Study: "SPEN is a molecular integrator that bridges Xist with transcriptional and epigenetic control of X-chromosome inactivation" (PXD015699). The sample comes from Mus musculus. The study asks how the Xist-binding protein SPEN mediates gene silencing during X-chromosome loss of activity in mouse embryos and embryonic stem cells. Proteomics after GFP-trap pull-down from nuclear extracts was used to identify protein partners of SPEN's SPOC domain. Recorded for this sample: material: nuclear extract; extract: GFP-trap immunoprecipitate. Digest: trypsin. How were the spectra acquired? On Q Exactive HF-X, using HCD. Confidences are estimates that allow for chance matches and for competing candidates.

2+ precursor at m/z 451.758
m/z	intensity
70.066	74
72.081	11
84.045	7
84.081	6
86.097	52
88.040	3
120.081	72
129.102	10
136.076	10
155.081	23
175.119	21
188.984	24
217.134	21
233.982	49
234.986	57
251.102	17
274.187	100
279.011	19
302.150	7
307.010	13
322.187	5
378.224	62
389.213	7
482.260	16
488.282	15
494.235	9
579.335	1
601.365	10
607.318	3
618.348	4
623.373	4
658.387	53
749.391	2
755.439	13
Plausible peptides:
* FPGLVDVR (prob. 99%)
Modified residues: none
Calculated monoisotopic mass: 901.5022 Da
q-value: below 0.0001
Source protein: Hypermethylated in cancer 2 protein (Hic2, Q9JLZ6)
Position in protein: 175-182
Measured neutral mass: 901.501 Da
Residues whose order the peaks leave open: none
Fragment annotation:
70.066	74	P immonium
72.081	11	V immonium
84.045	7	unknown
84.081	6	unknown
86.097	52	L/I immonium
88.040	3	D immonium
120.081	72	F immonium
129.102	10	unknown
136.076	10	unknown
155.081	23	int. PG
175.119	21	y1
188.984	24	unknown
217.134	21	a2
233.982	49	unknown
234.986	57	unknown
251.102	17	unknown
274.187	100	y2
279.011	19	unknown
302.150	7	b3
307.010	13	unknown
322.187	5	unknown
378.224	62	y7++
389.213	7	y3
482.260	16	int. PGLVD
488.282	15	y4
494.235	9	unknown
579.335	1	unknown
601.365	10	y5
607.318	3	unknown
618.348	4	unknown
623.373	4	unknown
658.387	53	y6
749.391	2	unknown
755.439	13	y7